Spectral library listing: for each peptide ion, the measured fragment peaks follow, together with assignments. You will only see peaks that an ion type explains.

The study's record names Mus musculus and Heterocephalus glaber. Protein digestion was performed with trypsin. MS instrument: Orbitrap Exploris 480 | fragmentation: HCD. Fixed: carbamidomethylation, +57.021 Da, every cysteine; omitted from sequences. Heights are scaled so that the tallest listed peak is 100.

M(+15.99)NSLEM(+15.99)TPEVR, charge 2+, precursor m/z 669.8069
  pk 500.283 100 (y4)
  pk 262.086 89 (b2)
  pk 813.410 86 (y7-CH4SO)
  pk 877.414 84 (y7)
  pk 748.362 67 (y6)
  pk 1013.531 58 (y9-CH4SO)
  pk 601.330 56 (y5)
  pk 1077.523 53 (y9)
  pk 990.500 53 (y8)
  pk 684.368 50 (y6-CH4SO)
  pk 274.188 45 (y2)
  pk 926.498 41 (y8-CH4SO)
  pk 331.108 41 (b3-H2O)
  pk 349.117 39 (b3)
  pk 198.088 36 (b2-CH4SO)
  pk 175.119 35 (y1)
  pk 1191.569 30 (y10)
  pk 332.093 21 (b3-NH3)
  pk 245.057 19 (b2-NH3)
  pk 730.349 15 (y6-H2O)
  pk 574.217 14 (b5-NH3)
Probability correct: 99%

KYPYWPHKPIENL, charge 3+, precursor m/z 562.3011
  pk 159.092 100 (imm. W)
  pk 136.076 71 (imm. Y)
  pk 947.531 59 (y8)
  pk 768.397 52 (b12-H2O++)
  pk 585.322 37 (y5)
  pk 292.165 35 (b2)
  pk 132.102 33 (y1)
  pk 850.480 30 (y7)
  pk 713.417 30 (y6)
  pk 229.120 27 (y2-NH3)
  pk 110.072 24 (imm. H)
  pk 720.373 23 (b11++)
  pk 474.270 23 (y8++)
  pk 274.156 20 (b2-H2O)
  pk 246.145 19 (y2)
  pk 697.871 19 (y11++ 13C)
  pk 738.363 19 (b5)
  pk 697.372 19 (y11++)
  pk 972.470 17 (b7)
Probability correct: 99%